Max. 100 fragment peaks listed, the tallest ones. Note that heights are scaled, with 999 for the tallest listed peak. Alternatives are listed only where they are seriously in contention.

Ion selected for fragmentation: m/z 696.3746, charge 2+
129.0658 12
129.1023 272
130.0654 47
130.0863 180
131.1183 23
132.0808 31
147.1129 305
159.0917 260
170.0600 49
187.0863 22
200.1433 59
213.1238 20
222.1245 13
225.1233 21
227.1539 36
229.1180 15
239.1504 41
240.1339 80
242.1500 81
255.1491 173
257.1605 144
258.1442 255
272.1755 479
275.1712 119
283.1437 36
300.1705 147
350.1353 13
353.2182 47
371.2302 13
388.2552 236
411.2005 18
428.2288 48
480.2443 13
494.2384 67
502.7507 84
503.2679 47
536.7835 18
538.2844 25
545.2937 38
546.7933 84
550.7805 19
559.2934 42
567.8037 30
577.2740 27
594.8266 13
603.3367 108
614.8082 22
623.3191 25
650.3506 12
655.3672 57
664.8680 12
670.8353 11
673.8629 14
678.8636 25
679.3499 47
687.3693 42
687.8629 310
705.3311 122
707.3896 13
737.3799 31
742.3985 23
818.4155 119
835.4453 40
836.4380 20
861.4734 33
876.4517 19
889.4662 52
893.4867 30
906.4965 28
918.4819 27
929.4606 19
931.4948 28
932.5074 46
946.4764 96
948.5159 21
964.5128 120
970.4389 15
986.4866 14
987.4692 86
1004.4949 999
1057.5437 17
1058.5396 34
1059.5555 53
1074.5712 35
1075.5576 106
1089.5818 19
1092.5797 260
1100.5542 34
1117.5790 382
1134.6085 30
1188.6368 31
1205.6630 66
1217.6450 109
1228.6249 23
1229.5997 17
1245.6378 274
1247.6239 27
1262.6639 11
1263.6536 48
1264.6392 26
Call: WLQARSFDLQK [99%]
Formula: C64H98N18O17; Precursor error: -0.8 ppm; Intensity explained: 77%; Bonds covered: 10 of 10; Residues the ladder does not order: none
Identified fragments: y1-H2O at 129.1023; y1-NH3 at 130.0863; y1 at 147.1129; immonium W at 159.0917; int. DL at 229.1180; int. LQ at 242.1500; y2-H2O at 257.1605; y2-NH3 at 258.1442; a2 at 272.1755; y2 at 275.1712; b2 at 300.1705; int. SFD at 350.1353; y3-NH3 at 371.2302; y3 at 388.2552; b3-NH3 at 411.2005; b3 at 428.2288; b8-NH3 2+ at 494.2384; b8 2+ at 502.7507; y9-NH3 2+ at 538.2844; y9 2+ at 546.7933; b9-NH3 2+ at 550.7805; b9 2+ at 559.2934; y10-NH3 2+ at 594.8266; y10 2+ at 603.3367; b10-NH3 2+ at 614.8082; b10 2+ at 623.3191; y5 at 650.3506; b5 at 655.3672; precursor-H2O 2+ at 687.3693; precursor-NH3 2+ at 687.8629; y6 at 737.3799; b6 at 742.3985; a7 at 861.4734; y7-NH3 at 876.4517; b7 at 889.4662; y7 at 893.4867; y8 at 964.5128; b8-H2O at 986.4866; b8-NH3 at 987.4692; b8 at 1004.4949; y9-H2O at 1074.5712; y9-NH3 at 1075.5576; a9 at 1089.5818; y9 at 1092.5797; b9-NH3 at 1100.5542; b9 at 1117.5790; y10-NH3 at 1188.6368; y10 at 1205.6630; a10 at 1217.6450; b10 at 1245.6378

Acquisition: Sample conditions: run type: standard. Precursor fragmentation: HCD. These are synthetic peptides, not a digest.